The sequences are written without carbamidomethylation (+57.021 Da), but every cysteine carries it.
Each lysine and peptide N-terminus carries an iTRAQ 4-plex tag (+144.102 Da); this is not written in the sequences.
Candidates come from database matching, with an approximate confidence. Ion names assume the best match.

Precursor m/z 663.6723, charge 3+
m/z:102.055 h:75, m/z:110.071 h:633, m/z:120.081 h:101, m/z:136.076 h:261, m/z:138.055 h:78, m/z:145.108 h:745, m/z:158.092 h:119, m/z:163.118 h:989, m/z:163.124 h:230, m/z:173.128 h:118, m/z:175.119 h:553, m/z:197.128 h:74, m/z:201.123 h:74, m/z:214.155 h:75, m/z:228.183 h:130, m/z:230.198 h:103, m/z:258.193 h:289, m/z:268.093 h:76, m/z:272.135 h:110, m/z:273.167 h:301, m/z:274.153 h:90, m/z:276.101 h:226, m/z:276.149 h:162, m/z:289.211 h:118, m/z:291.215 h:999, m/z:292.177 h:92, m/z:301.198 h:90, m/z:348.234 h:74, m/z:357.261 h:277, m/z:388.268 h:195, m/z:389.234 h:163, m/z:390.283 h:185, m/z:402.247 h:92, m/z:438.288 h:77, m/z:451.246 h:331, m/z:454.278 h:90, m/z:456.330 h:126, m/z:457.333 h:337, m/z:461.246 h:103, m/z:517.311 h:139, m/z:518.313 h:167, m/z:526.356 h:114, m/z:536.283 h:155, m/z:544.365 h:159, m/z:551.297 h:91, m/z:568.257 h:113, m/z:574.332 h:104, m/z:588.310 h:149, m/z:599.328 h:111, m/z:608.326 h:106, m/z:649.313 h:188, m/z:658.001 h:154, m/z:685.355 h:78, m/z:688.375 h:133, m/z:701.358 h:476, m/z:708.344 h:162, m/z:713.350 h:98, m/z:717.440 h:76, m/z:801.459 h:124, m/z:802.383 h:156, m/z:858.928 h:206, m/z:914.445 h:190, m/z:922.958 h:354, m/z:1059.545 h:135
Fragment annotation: tag ion (145.108) | y1 (175.119) | y12++ (701.358) | b1 (273.167) | y15++ (858.928) | b11++ (708.344) | y14++ (802.383) | p-NH3+++ (658.001) | b4 (588.310) | y9 (1059.545) | y6 (688.375) | y7 (801.459) | y1-NH3 (158.092) | y10-H2O++ (599.328) | y2-NH3 (272.135) | y10++ (608.326) | y5 (574.332) | y4 (461.246) | E immonium (102.055)
Match: QISDGEREELNLTANR (prob. 99%)
Molecular formula: C78[13C]3H137N26[15N]O31
Calculated mass: 1988.0045 Da
Explained intensity: 31%
Cleavages seen: 10 of 15
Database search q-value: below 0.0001
Protein match: BAG family molecular chaperone regulator 2 (Bag2, Q91YN9)
Protein's organism: Mus musculus
Measured neutral mass: 1987.995 Da
Residues whose order the peaks leave open: S3-D4, G5-E6, T13-N15

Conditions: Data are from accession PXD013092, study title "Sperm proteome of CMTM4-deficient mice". Material from Mus musculus was analysed. The sample: material: sperm; itraq mix: Cmtm4 knockout and wild type. The digest was prepared with trypsin. MS/MS acquired on Q Exactive.